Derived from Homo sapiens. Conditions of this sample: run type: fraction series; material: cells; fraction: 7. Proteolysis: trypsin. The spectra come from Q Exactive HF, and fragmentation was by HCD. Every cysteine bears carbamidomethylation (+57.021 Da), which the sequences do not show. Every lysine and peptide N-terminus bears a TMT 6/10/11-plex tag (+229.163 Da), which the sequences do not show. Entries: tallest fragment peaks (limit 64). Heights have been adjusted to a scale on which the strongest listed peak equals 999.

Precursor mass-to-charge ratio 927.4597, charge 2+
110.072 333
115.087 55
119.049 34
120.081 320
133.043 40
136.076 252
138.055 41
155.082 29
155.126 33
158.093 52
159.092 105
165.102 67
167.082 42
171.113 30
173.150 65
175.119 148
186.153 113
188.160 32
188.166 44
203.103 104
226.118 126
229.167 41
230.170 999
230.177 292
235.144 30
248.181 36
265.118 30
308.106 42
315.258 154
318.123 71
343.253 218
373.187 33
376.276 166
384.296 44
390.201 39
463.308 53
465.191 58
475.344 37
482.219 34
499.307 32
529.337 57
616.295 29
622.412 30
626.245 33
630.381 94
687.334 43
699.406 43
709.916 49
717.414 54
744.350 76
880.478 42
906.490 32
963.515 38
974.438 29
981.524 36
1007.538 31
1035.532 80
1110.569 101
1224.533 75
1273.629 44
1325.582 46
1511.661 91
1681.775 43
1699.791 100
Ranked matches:
1. IWTSYTEYVFCR [99%]
Modifications: only the fixed ones; Calculated monoisotopic mass: 1852.9021 Da; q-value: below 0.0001; From protein: BTB/POZ domain-containing protein KCTD12 (KCTD12, Q96CX2); Location: 313-324; Taxon: Homo sapiens; Order not shown by the fragments: F10-C11
Annotated peaks: 230.170 = whole tag | 120.081 = immonium F | 136.076 = immonium Y | 343.253 = b1 | 315.258 = a1 | 175.119 = y1 | 159.092 = immonium W | 1110.569 = b7 | 630.381 = b3 | 1511.661 = y11 | 744.350 = y5 | 1224.533 = y9 | 318.123 = y2-NH3 | 465.191 = y3-NH3 | 529.337 = b2 | 717.414 = b4 | 158.093 = y1-NH3 | 1325.582 = y10 | 1273.629 = b8 | 699.406 = b4-H2O | 880.478 = b5 | 133.043 = immonium C(cam) | 963.515 = b6-H2O | 981.524 = b6 | 482.219 = y3 | 974.438 = y7